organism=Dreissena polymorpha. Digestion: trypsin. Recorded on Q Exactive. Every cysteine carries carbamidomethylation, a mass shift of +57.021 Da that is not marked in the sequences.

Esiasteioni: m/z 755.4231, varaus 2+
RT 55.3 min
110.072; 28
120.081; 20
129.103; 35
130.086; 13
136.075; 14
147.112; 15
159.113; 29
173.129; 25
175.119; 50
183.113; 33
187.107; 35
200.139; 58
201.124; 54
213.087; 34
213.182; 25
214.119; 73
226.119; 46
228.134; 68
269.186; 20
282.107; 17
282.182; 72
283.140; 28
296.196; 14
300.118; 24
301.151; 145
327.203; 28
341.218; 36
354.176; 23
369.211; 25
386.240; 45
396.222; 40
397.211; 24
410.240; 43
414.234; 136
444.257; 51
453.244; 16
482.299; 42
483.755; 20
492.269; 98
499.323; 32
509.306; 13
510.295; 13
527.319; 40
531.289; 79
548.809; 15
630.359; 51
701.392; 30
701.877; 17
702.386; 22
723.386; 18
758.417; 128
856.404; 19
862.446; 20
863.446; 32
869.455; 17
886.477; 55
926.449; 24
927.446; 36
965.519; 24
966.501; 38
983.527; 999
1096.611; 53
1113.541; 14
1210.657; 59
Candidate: ISVNLPQGAVSPATR [99%]
Modified residues: none
Calculated monoisotopic mass: 1508.8311 Da
Precursor mass error: +0.4 ppm
Explained intensity: 82%
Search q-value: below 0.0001
Observed mass: 1508.832 Da
Stretches of unproven order: I1-S2, P12-T14
Assigned peaks: 983.527 y10; 301.151 int(SVN); 414.234 b4; 758.417 y8; 492.269 y10^2; 531.289 y5; 214.119 int(VN); 282.182 b3-H2O; 228.134 int(NL); 1210.657 y12; 200.139 int(NL-CO); 886.477 y9; 201.124 b2; 1096.611 y11; 444.257 y4; 630.359 y6; 175.119 y1; 226.119 int(PQ); 386.240 a4; 396.222 b4-H2O; 527.319 b5; 966.501 y10-NH3; 187.107 int(SV); 183.113 b2-H2O; 499.323 a5; 701.392 y7; 159.113 int(SV-CO); 283.140 int(PQG); 327.203 int(VNL); 173.129 a2; 965.519 y10-H2O; 397.211 b4-NH3; 354.176 int(PQGA); 483.755 y10-NH3^2; 869.455 y9-NH3; 453.244 int(NLPQ); 548.809 y11^2; 510.295 b5-NH3; 509.306 b5-H2O